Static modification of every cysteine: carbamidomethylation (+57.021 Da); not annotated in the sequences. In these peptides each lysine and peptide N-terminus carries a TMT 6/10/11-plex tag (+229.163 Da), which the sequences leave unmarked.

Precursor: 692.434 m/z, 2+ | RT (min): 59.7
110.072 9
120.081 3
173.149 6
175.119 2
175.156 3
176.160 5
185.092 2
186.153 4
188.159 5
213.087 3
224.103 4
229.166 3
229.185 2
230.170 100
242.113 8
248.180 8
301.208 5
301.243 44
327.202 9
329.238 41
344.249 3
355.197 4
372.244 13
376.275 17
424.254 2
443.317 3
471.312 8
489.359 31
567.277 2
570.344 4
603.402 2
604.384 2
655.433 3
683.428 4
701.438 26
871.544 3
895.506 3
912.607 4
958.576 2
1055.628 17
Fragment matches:
mz,ion
376.28,y1
489.36,y2
604.38,y3
701.44,y4
871.54,y6
958.58,y7
1055.63,y8
329.24,b1
570.34,b4
683.43,b5
895.51,b7
301.24,a1
655.43,a5
185.09,internal-PS
213.09,internal-PD
224.10,internal-PSG-H2O
242.11,internal-PSG
355.20,internal-PSGL
567.28,internal-PSGLPD
230.17,whole tag
Leading candidate: VPSGLPDLK
How sure: near certain, 99%
Other possibilities: nothing close
PTMs: only the fixed ones; Molecular formula: C58[13C]8H112N12[15N]2O17; Calculated mass: 1382.8539 Da; Share of listed intensity explained: 77%; Backbone bonds with an ion: 8 of 8; Source protein: Biglycan (BGN, P21810); Taxon: Homo sapiens; Precursor neutral mass: 1382.853 Da; Residues the ladder does not order: none

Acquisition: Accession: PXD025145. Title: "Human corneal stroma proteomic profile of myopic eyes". The sample was taken from Homo sapiens. Cross-sectional case-control study comparing the corneal stroma proteome of eyes with low versus high myopia, using lenticules removed during small incision lenticule extraction surgery. Nine eyes per group were pooled into three mixtures per group, labelled with TMT and analysed together in one multiplex split into fractions; key proteins were validated by PRM. Lenticule stroma pooled, SDT lysis, FASP trypsin digestion, TMT labelling (6 channels), high-pH reversed-phase fractionation; nano-LC C18, Q Exactive positive mode, data-dependent top-10 HCD. Sample conditions: run type: fraction series; material: corneal stroma tissue (surgical lenticule); clinical group: myopia; tmt channels: low myopia (3 pools) and high myopia (3 pools); fraction: fraction 14. Proteins were subjected to digestion with trypsin. The fragmentation method was HCD, and the measurements were made on Q Exactive.